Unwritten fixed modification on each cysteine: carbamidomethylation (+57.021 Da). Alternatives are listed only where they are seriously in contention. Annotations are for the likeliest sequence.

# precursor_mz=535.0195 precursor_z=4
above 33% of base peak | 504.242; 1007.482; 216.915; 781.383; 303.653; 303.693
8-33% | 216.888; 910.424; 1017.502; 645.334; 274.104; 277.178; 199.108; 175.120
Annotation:
504.242	y8 2+
1007.482	y8
781.383	y6
910.424	y7
1017.502	b9
645.334	b5
274.104	SEG internal
175.120	y1
Putative IDs:
* VLREM(ox)VSEGLPEDEAYKR	90%
Theoretical neutral mass: 2136.0521 Da
Precursor error: -1.5 ppm
Backbone bonds with an ion: 6 of 17
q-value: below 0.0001
Protein match: Malolactic enzyme (IGS65_008360, A0AAX1K1Q5)
Residues the ladder does not order: V1-M5, V6-G9, D13-K17

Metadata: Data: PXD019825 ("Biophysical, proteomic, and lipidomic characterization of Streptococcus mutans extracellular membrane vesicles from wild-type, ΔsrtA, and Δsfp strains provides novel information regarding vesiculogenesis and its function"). The specimen is from Streptococcus mutans serotype C. The sample: material: cytoplasmic membrane; medium: Terleckyj defined medium; genotype: wild type. For digestion, trypsin was used. Data were collected on Q Exactive HF.